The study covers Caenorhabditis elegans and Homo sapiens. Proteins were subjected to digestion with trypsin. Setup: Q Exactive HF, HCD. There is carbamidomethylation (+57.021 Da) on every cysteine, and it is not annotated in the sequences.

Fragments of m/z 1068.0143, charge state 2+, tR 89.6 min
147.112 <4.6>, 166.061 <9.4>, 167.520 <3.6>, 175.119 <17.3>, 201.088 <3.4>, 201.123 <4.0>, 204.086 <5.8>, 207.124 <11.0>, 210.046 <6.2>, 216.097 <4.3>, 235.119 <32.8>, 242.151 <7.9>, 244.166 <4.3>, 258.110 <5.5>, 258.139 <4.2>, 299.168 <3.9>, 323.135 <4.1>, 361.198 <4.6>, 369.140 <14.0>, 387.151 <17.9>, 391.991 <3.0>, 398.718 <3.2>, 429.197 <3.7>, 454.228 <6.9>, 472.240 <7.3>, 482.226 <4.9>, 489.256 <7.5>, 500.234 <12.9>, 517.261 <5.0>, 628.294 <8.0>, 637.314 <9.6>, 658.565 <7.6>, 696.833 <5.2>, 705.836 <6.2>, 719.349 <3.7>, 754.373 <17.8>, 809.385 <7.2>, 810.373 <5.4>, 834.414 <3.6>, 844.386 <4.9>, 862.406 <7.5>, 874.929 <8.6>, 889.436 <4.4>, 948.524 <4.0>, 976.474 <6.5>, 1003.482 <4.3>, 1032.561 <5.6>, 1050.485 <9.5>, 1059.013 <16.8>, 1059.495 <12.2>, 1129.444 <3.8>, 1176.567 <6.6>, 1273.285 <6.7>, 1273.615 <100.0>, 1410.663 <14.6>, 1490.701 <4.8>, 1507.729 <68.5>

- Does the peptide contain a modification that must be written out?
  Modifications to report: none.

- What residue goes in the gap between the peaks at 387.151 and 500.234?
  Gap 113.083: leucine or isoleucine (L/I), residue mass 113.084.

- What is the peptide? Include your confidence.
  EAADLQPHPAESGITEQWR
Probability correct: 99%

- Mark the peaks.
  175.119: y(1); 201.088: b(2); 207.124: int(PH-28); 235.119: int(PH); 242.151: int(LQ); 258.110: int(EQ); 361.198: y(2); 369.140: b(4)-18; 387.151: b(4); 454.228: int(DLQP); 472.240: a(5); 482.226: b(5)-18; 489.256: y(3); 500.234: b(5); 628.294: b(6); 637.314: y(11)(2+); 696.833: y(12)-18(2+); 705.836: y(12)(2+); 719.349: y(5); 754.373: y(13)(2+); 809.385: y(14)-18(2+); 834.414: a(8); 844.386: b(8)-18; 862.406: b(8); 874.929: y(15)(2+); 889.436: y(7); 976.474: y(8); 1003.482: y(18)(2+); 1059.013: p-18(2+); 1059.495: p-17(2+); 1176.567: y(10); 1273.615: y(11); 1410.663: y(12); 1490.701: y(13)-17; 1507.729: y(13)

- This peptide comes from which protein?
  F-actin-capping protein subunit alpha (cap-1, P34685, Caenorhabditis elegans), residues 100 to 118.

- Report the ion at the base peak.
  For m/z 1273.615, the assignment is y(11): the last 11 residues (PAESGITEQWR), charge 1+.

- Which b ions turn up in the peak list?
  b2, b4, b5, b6 and b8.